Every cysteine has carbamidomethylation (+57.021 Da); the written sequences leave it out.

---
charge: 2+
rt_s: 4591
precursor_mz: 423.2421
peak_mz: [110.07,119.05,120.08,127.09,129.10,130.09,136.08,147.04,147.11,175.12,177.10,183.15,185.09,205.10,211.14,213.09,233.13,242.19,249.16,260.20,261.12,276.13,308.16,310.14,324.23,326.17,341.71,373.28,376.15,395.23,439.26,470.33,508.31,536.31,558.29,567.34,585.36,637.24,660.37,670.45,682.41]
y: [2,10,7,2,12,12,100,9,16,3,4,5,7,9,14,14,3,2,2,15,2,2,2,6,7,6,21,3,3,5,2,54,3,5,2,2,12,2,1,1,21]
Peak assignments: y1-H2O = 129.10; y1-NH3 = 130.09; imm Y = 136.08; y1 = 147.11; int. PI-CO = 183.15; int. PD-CO = 185.09; int. PI = 211.14; int. PD = 213.09; a2 = 233.13; y2-H2O = 242.19; y2 = 260.20; b2 = 261.12; int. PDP = 310.14; int. PII = 324.23; int. DPI = 326.17; y6++ = 341.71; y3 = 373.28; b3 = 376.15; int. DPII = 439.26; y4 = 470.33; int. PDPII = 536.31; y5-H2O = 567.34; y5 = 585.36; y6 = 682.41
Best match: YPDPIIK
Certainty: possible
Alternatives: YPDPLIK, possible
The sequence fits with Ile and with Leu.

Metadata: The protein sample was treated with trypsin for digestion. The experiment used Q Exactive as its mass spectrometer.